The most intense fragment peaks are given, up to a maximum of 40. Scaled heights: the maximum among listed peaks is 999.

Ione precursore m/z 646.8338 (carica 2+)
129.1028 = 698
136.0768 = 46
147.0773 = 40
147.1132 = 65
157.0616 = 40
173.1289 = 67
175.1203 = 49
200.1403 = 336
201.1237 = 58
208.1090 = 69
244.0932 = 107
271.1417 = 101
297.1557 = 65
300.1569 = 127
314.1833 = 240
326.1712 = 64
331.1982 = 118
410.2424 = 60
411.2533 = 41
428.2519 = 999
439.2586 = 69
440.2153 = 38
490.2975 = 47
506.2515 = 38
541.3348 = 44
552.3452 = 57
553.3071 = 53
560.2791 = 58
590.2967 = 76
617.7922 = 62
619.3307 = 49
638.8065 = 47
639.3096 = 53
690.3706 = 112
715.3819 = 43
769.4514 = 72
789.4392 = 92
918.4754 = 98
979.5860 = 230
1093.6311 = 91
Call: SSSLEVALEETK
Probability correct: 0.90
Also possible: none in contention
Molecular formula: C54H93N13O23; Mass error: +1.8 ppm; Intensity explained: 28%; Observed mass: 1291.653 Da; Order taken from the database: S1-L4, E9-T11
Fragment ions: 129.1028 -> y1-H2O, 690.3706 -> y6, 244.0932 -> b3-H2O, 918.4754 -> y8, 789.4392 -> y7, 147.1132 -> y1, 619.3307 -> y5, 157.0616 -> b2-H2O, 147.0773 -> a2, 506.2515 -> y4
Probable co-eluting peptide: AKNPLDLLPPSK/2 at m/z 646.88, with 200.1403 -> b2, 314.1833 -> b3, 331.1982 -> y3, 428.2519 -> y4, 541.3348 -> y5, 769.4514 -> y7, 979.5860 -> y9, 1093.6311 -> y10

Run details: The protease used was trypsin. Fragmented by HCD.